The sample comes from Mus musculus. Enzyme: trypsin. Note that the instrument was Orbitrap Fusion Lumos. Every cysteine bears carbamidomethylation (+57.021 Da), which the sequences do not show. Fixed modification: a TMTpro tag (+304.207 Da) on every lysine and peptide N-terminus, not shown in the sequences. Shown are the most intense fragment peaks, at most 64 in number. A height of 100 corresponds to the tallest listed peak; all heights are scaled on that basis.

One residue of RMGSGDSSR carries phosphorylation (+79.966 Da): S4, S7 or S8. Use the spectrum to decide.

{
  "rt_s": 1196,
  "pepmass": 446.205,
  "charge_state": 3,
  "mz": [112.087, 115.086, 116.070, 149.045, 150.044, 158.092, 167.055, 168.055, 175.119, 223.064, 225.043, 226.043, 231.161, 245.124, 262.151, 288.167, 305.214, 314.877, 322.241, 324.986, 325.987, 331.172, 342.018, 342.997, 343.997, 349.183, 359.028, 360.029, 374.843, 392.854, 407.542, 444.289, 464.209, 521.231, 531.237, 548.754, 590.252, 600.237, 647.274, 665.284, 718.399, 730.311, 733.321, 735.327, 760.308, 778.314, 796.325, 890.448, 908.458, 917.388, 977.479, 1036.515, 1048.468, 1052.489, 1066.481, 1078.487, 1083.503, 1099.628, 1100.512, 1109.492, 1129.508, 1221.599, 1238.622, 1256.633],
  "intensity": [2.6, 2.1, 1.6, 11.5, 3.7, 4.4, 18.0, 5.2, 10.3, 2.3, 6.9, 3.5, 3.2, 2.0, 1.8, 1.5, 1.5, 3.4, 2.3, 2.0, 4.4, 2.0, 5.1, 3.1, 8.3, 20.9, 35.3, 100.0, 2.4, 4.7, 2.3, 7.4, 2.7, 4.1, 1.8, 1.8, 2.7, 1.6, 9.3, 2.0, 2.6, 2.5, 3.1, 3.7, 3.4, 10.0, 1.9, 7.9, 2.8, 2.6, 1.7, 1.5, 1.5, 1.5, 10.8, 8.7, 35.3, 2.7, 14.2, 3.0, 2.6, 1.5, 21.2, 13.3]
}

The observation of y3 at 349.183, y4 at 464.209 and y5 at 521.231 is consistent with S4 and inconsistent with S7. The signal assigned to y3 at 349.183, y4 at 464.209 and y5 at 521.231 is compatible with S4 and not with S8. The modification sits at S4, so the peptide is RMGS(ph)GDSSR.

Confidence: high
Fragment matches: [(175.119, "y1"), (262.151, "y2"), (349.183, "y3"), (464.209, "y4"), (521.231, "y5"), (231.161, "b1 2+"), (158.092, "y1-NH3"), (245.124, "y2-NH3"), (331.172, "y3-H2O"), (590.252, "y6-H3PO4"), (647.274, "y7-H3PO4"), (778.314, "y8-H3PO4"), (288.167, "b2-NH3 2+"), (718.399, "b4-H3PO4"), (890.448, "b6-H3PO4"), (977.479, "b7-H3PO4"), (112.087, "imm(R-NH3)"), (305.214, "tag ion")]